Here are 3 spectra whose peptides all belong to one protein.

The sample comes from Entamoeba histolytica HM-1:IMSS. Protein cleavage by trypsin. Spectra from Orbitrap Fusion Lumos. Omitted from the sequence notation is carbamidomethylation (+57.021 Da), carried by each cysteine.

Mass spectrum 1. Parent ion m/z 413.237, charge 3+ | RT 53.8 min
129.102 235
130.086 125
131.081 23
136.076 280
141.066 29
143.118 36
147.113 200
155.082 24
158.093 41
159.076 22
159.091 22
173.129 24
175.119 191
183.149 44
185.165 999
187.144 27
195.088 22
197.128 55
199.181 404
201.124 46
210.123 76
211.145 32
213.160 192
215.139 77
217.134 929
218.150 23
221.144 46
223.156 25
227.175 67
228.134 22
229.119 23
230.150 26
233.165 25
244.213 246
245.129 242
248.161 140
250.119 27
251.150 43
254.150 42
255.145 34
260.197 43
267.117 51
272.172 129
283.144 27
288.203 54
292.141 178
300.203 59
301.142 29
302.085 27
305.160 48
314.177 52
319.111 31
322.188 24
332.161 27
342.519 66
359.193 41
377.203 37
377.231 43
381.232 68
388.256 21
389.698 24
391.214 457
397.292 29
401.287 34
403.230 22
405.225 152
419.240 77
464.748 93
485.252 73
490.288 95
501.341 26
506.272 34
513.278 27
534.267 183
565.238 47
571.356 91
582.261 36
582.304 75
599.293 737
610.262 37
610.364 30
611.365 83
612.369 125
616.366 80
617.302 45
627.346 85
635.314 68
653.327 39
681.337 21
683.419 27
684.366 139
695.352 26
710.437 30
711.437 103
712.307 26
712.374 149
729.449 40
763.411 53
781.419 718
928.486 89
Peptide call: VLPFPGHIETK (confident)
Labelled peaks:
ion	m/z
y1-H2O	129.102
y1-NH3	130.086
y1	147.113
a2	185.165
b2	213.160
y2-H2O	230.150
y2	248.161
internal PGH	292.141
y5++	314.177
y9+++	342.519
y3-H2O	359.193
y3	377.203
y7++	391.214
internal PGHI	405.225
y8++	464.748
y4	490.288
y9++	513.278
internal PGHIE	534.267
y5	627.346
internal PGHIET	635.314
y6	684.366
y7-H2O	763.411
y7	781.419
y8	928.486

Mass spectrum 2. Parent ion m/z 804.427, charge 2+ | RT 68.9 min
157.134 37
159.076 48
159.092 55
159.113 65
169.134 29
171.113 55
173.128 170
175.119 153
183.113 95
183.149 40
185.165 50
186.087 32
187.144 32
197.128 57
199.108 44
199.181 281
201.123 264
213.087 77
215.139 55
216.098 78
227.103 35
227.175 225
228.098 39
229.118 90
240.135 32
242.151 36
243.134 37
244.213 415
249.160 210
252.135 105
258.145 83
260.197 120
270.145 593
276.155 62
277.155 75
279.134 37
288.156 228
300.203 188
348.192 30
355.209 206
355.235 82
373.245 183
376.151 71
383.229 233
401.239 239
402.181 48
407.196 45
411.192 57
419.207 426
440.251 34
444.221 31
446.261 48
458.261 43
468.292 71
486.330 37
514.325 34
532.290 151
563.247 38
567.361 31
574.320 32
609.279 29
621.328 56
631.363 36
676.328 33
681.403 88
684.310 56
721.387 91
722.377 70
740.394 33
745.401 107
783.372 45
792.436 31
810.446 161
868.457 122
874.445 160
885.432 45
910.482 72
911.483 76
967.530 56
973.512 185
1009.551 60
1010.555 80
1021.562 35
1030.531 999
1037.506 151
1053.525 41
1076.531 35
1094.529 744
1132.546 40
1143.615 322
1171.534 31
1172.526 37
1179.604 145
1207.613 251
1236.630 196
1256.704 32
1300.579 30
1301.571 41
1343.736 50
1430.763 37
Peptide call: ISSLIGYENVLPM[Oxidation]R (confident)
Labelled peaks:
ion	m/z
a2	173.128
y1	175.119
b2-H2O	183.113
b2	201.123
b3-H2O	270.145
b3	288.156
y3-CH4SO	355.209
a4	373.245
b4-H2O	383.229
b4	401.239
y3-NH3	402.181
y3	419.207
y4-CH4SO	468.292
a5	486.330
b5	514.325
y4	532.290
y5-CH4SO	567.361
y5	631.363
y6-CH4SO	681.403
y6	745.401
y7-CH4SO	810.446
y7	874.445
y8-CH4SO	973.512
y9-CH4SO	1030.531
y8	1037.506
y9	1094.529
y10-CH4SO	1143.615
y10	1207.613
y11-CH4SO	1256.704
y12-CH4SO	1343.736
y13-CH4SO	1430.763
Likely co-fragmented peptide: GTSQGPDVFFQAVEK, charge 2, m/z 805.40; its peaks: b2 159.076, y2 276.155, y4 446.261, y5 574.320, y6 721.387, y7 868.457, y8 967.530, y10 1179.604, y11 1236.630

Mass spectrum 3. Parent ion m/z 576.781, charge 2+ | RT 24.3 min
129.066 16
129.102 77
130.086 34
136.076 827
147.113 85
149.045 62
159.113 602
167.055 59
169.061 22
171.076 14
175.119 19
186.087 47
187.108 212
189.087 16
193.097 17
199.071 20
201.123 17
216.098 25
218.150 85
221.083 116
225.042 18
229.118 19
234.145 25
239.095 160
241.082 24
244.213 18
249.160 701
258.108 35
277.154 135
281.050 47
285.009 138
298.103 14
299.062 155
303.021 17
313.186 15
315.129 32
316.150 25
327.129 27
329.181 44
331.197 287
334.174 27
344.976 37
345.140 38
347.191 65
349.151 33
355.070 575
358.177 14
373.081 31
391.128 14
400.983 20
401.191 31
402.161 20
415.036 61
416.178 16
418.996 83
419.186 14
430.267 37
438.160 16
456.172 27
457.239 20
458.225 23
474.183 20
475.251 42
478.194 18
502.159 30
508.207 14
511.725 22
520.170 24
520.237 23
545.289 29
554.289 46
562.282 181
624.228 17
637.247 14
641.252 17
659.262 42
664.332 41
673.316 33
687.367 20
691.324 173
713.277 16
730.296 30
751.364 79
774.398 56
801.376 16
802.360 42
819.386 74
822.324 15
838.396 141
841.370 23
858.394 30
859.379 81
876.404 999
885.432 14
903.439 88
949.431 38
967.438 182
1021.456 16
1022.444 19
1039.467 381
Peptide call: IYGQESQEAK (confident)
Labelled peaks:
ion	m/z
y1-H2O	129.102
y1-NH3	130.086
imm(Y)	136.076
y1	147.113
internal GQ	186.087
y2-NH3	201.123
internal SQ	216.098
y2	218.150
a2	249.160
internal QE	258.108
b2	277.154
internal GQE	315.129
internal QES-H2O	327.129
y3-H2O	329.181
b3	334.174
internal QES	345.140
y3	347.191
internal YGQ	349.151
y7-H2O++	401.191
internal GQES	402.161
internal SQEA	416.178
y4-H2O	457.239
y4-NH3	458.225
internal ESQE	474.183
y4	475.251
internal YGQE	478.194
y9-NH3++	511.725
y9++	520.237
y5	562.282
y6-H2O	673.316
y6	691.324
y7-H2O	801.376
y7-NH3	802.360
y7	819.386
y8-H2O	858.394
y8-NH3	859.379
y8	876.404
y9-H2O	1021.456
y9-NH3	1022.444
y9	1039.467
Likely co-fragmented peptide: SVESSSM[Oxidation]VPSK, charge 2, m/z 577.27; its peaks: b2 187.108, y2 234.145, b3 316.150, y3 331.197, y4 430.267, y6 664.332, y7 751.364, y8 838.396, y9 967.438

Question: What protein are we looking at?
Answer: PH domain containing protein (EHI_192960, B1N4D4).

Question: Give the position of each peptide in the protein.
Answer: ISSLIGYENVLPMR (88-101), IYGQESQEAK (136-145), VLPFPGHIETK (391-401).

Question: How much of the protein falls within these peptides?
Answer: They cover 6% of the protein, 35 of its 574 residues.